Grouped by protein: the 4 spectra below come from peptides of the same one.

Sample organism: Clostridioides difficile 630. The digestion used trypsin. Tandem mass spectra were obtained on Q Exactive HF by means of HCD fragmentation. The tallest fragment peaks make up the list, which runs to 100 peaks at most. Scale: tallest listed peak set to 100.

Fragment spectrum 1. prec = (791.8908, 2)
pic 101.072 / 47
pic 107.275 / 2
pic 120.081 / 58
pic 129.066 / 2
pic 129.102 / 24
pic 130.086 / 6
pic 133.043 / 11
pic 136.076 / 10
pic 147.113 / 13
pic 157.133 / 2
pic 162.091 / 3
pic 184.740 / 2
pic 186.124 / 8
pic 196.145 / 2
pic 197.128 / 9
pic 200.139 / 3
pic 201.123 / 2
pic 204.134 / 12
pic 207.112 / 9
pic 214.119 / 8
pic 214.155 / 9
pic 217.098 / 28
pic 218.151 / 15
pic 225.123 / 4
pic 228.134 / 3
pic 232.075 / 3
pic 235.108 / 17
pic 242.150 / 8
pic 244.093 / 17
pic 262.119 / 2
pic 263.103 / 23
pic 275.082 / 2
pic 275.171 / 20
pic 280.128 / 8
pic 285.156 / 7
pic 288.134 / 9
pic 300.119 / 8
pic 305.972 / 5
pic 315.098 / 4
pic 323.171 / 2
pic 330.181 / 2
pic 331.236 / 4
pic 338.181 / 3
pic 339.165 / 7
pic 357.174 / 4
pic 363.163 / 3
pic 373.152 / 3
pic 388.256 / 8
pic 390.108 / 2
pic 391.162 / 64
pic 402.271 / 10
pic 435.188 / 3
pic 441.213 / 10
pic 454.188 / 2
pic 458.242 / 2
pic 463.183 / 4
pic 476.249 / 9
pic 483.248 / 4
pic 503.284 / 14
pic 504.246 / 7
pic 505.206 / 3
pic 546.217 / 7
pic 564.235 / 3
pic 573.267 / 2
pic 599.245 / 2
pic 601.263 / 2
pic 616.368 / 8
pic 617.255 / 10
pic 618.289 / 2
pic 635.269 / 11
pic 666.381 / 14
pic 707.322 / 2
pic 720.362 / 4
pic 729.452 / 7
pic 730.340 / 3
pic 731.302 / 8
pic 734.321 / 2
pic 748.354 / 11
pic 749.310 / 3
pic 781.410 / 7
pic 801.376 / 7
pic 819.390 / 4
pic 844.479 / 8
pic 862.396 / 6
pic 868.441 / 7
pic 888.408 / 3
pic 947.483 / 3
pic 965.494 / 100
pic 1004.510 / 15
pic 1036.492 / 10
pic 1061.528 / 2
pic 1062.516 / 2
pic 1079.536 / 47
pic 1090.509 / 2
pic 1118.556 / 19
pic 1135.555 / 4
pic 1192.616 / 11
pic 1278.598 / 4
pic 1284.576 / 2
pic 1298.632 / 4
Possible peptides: {"FDQINPSDYTALAK": "99%"}
Annotated peaks: 101.072 = immonium Q, 120.081 = immonium F, 129.102 = y1-H2O, 130.086 = y1-NH3, 136.076 = immonium Y, 147.113 = y1, 200.139 = y2-H2O, 201.123 = y2-NH3, 214.155 = QI-CO internal, 218.151 = y2, 228.134 = IN internal, 235.108 = a2, 242.150 = QI internal, 244.093 = DQ internal, 263.103 = b2, 300.119 = PSD internal, 331.236 = y3, 357.174 = DQI internal, 363.163 = a3, 373.152 = b3-H2O, 391.162 = b3, 402.271 = y4, 463.183 = PSDY internal, 476.249 = a4, 483.248 = y9^2+, 504.246 = b4, 564.235 = PSDYT internal, 601.263 = b5-NH3, 618.289 = b5, 635.269 = PSDYTA internal, 666.381 = y6, 781.410 = y7, 868.441 = y8, 947.483 = y9-H2O, 965.494 = y9, 1061.528 = y10-H2O, 1062.516 = y10-NH3, 1079.536 = y10, 1192.616 = y11

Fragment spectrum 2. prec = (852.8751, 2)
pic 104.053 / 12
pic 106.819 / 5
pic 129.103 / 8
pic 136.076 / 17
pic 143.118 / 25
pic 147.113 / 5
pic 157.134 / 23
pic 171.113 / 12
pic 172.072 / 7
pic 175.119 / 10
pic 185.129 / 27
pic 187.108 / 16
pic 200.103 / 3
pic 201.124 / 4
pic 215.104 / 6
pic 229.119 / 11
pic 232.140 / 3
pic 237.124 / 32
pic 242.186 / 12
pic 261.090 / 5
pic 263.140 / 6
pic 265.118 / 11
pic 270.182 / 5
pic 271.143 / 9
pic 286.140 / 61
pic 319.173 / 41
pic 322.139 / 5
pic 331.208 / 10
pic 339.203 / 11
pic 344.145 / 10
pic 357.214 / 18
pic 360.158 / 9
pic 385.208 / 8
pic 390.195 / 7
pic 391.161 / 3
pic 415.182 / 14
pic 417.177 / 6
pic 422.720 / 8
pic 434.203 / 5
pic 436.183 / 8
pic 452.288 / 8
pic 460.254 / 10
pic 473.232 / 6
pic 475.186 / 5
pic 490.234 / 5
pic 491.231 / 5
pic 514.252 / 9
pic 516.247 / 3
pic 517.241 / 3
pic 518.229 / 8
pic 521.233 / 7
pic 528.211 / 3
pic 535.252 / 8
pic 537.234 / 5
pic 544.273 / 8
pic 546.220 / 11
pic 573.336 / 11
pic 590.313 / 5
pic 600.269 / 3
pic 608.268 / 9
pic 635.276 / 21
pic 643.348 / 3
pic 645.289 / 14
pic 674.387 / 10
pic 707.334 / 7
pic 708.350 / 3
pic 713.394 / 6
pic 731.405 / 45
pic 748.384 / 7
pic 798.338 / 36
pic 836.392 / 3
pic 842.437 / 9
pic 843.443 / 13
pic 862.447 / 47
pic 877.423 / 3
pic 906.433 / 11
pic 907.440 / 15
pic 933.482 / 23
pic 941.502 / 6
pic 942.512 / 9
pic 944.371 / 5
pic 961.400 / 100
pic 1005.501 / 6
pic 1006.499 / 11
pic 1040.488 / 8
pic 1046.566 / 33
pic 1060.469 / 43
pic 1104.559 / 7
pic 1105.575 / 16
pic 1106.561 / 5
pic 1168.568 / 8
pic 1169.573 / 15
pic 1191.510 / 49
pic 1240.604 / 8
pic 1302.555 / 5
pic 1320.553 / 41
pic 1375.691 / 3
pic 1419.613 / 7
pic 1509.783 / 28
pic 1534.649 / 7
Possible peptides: {"VADVEMVYYNSDGSR": "90%"}
Annotated peaks: 104.053 = immonium M, 136.076 = immonium Y, 143.118 = a2, 171.113 = b2, 175.119 = y1, 187.108 = DV-CO internal, 201.124 = VE-CO internal, 215.104 = DV internal, 229.119 = VE internal, 261.090 = EM internal, 263.140 = VY internal, 286.140 = b3, 319.173 = y3, 344.145 = DVE internal, 357.214 = a4, 360.158 = VEM internal, 385.208 = b4, 391.161 = y7-NH3^2+, 415.182 = ADVE internal, 417.177 = y4-NH3, 434.203 = y4, 475.186 = DVEM internal, 514.252 = b5, 521.233 = y5, 528.211 = YYNS internal, 635.276 = y6, 645.289 = b6, 798.338 = y7, 944.371 = y8-NH3, 961.400 = y8, 1060.469 = y9, 1191.510 = y10, 1302.555 = y11-H2O, 1320.553 = y11, 1419.613 = y12, 1534.649 = y13

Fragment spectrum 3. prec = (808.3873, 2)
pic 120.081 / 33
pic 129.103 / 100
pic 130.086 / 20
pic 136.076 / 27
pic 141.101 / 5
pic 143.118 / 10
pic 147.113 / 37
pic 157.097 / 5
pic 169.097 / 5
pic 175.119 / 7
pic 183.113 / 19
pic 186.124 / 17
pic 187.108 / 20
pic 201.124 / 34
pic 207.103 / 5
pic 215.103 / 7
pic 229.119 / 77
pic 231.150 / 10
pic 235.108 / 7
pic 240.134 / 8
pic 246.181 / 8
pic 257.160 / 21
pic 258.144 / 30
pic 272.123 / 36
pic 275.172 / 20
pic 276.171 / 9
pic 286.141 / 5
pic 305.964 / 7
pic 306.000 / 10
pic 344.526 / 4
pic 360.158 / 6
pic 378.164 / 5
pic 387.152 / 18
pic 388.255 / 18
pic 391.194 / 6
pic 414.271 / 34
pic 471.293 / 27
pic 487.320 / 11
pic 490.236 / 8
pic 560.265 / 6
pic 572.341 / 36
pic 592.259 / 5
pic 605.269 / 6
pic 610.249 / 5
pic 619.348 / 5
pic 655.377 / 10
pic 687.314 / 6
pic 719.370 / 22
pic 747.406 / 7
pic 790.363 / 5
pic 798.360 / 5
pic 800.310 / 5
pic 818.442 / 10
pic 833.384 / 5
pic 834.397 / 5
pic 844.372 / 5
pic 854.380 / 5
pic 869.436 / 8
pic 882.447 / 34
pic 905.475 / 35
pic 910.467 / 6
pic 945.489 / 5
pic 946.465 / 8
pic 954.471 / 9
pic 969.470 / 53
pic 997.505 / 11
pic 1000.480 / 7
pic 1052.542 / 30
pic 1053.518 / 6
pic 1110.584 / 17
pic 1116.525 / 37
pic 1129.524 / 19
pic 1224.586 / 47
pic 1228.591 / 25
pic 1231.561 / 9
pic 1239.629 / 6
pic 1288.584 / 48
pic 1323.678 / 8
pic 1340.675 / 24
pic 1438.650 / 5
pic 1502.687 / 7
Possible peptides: {"IDVGDFSYM[+15.9949]TGPAVK": "99%"}
Annotated peaks: 120.081 = immonium F, 129.103 = y1-H2O, 130.086 = y1-NH3, 136.076 = immonium Y, 141.101 = PA-CO internal, 147.113 = y1, 157.097 = VG internal, 169.097 = PA internal, 187.108 = DV-CO internal, 201.124 = a2, 215.103 = DV internal, 229.119 = b2, 235.108 = FS internal, 246.181 = y2, 272.123 = DVG internal, 387.152 = DVGD internal, 414.271 = y4, 471.293 = y5, 572.341 = y6, 655.377 = y7-CH4SO, 719.370 = y7, 818.442 = y8-CH4SO, 882.447 = y8, 905.475 = y9-CH4SO, 969.470 = y9, 1052.542 = y10-CH4SO, 1224.586 = y12-CH4SO, 1231.561 = y11, 1288.584 = y12, 1502.687 = y14
Likely co-fragmented peptide: KFTELSYMEVIQK (2+, m/z 808.42): 275.172 = y2, 276.171 = b2, 388.255 = y3, 487.320 = y4, 619.348 = b5, 747.406 = y6, 869.436 = b7, 910.467 = y7, 997.505 = y8, 1000.480 = b8, 1110.584 = y9, 1129.524 = b9, 1228.591 = b10, 1239.629 = y10, 1340.675 = y11

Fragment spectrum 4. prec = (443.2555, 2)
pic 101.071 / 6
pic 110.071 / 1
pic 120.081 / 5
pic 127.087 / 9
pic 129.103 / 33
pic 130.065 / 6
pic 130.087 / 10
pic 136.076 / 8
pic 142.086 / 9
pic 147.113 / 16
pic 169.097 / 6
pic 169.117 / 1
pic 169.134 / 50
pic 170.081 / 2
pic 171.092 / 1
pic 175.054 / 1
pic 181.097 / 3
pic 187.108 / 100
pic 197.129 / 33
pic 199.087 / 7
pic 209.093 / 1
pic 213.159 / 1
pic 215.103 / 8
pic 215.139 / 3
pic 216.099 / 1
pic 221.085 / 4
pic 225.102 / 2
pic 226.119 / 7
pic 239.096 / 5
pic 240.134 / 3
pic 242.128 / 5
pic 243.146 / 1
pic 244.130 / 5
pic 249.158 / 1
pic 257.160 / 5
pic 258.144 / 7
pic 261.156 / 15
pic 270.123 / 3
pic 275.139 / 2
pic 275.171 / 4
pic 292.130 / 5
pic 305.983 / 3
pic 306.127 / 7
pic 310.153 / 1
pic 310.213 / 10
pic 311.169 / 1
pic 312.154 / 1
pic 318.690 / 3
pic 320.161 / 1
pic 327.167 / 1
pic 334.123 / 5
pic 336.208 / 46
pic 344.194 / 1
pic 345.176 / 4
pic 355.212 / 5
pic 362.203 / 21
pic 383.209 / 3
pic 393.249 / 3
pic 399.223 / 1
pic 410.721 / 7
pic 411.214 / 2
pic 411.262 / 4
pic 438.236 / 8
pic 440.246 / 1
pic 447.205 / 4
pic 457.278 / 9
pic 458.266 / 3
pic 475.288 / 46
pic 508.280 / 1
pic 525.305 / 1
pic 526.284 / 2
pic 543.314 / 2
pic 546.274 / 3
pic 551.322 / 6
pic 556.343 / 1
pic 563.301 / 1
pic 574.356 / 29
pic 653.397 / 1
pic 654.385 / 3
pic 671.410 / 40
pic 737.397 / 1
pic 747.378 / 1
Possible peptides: {"DVPVLTNK": "99%"}
Annotated peaks: 129.103 = y1-H2O, 130.087 = y1-NH3, 147.113 = y1, 169.134 = VP-CO internal, 187.108 = a2, 197.129 = VP internal, 213.159 = VL internal, 215.103 = b2, 215.139 = LT internal, 216.099 = TN internal, 243.146 = y2-H2O, 244.130 = y2-NH3, 261.156 = y2, 310.213 = PVL internal, 312.154 = b3, 336.208 = y6^2+, 344.194 = y3-H2O, 345.176 = y3-NH3, 362.203 = y3, 411.262 = PVLT internal, 457.278 = y4-H2O, 458.266 = y4-NH3, 475.288 = y4, 525.305 = PVLTN internal, 556.343 = y5-H2O, 574.356 = y5, 653.397 = y6-H2O, 654.385 = y6-NH3, 671.410 = y6

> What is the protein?
Diaminopimelate epimerase (dapF, Q182T1).

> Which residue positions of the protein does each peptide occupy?
FDQINPSDYTALAK (20-33), VADVEMVYYNSDGSR (55-69), DVPVLTNK (131-138), IDVGDFSYMTGPAVK (254-268).

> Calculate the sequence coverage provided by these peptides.
52/276 residues (19%).